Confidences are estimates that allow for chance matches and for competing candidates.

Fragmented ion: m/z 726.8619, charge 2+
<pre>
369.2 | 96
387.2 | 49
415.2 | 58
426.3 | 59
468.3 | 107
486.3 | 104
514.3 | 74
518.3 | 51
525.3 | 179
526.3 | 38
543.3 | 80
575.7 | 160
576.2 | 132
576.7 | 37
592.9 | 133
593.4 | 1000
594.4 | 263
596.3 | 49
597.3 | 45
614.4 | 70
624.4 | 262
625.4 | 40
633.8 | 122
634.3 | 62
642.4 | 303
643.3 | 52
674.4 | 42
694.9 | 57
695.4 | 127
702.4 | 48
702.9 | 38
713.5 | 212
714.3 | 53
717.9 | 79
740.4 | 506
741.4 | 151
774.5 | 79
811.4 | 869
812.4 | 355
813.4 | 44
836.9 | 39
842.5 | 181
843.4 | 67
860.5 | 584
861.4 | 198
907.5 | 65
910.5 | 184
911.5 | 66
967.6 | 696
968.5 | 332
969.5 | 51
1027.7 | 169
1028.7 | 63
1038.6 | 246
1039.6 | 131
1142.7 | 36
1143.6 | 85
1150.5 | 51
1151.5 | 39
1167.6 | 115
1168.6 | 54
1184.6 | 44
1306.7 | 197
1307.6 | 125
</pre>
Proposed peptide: VSVEAGVAM(+15.99)PWYK
Est. probability: 0.99
Modified residues: oxidation on M9; Molecular formula: C67H101N15O19S; Explained intensity: 83%; Bonds covered: 10 of 12; Source protein: Transketolase (Blon_1096, B7GQV6); Protein's organism: Bifidobacterium longum; Order taken from the database: V1-S2, P10-W11
Assigned peaks: 387.2 = a4, 415.2 = b4, 468.3 = b5-H2O, 486.3 = b5, 525.3 = b6-H2O, 526.3 = b6-H2O 13C, 543.3 = b6, 593.4 = y4, 594.4 = y4 13C, 614.4 = a7, 624.4 = b7-H2O, 625.4 = b7-H2O 13C, 633.8 = y11 2+, 642.4 = b7, 643.3 = b7 13C, 695.4 = b8-H2O, 713.5 = b8, 714.3 = b8 13C, 740.4 = y5, 741.4 = y5 13C, 811.4 = y6, 812.4 = y6 13C, 842.5 = b9-H2O, 843.4 = b9-H2O 13C, 860.5 = b9, 861.4 = b9 13C, 910.5 = y7, 911.5 = y7 13C, 967.6 = y8, 968.5 = y8 13C, 1038.6 = y9, 1039.6 = y9 13C, 1143.6 = b11, 1150.5 = y10-NH3, 1151.5 = y10-NH3 13C, 1167.6 = y10, 1168.6 = y10 13C, 1306.7 = b12, 1307.6 = b12 13C

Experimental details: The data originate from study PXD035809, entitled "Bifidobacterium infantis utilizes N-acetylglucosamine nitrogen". Species listed for the study: Bifidobacterium longum subsp. infantis and Bifidobacterium longum subsp. infantis ATCC 15697 = JCM 1222 = DSM 20088. Sample details: strain: ATCC 15697 (UMA 272); material: cells; medium: modified MRS with L-cysteine 0.03% only; time: mid-exponential phase. Digestion enzyme: trypsin. The spectra were recorded on Orbitrap Fusion. Expect fragment mass errors of up to 0.5 m/z.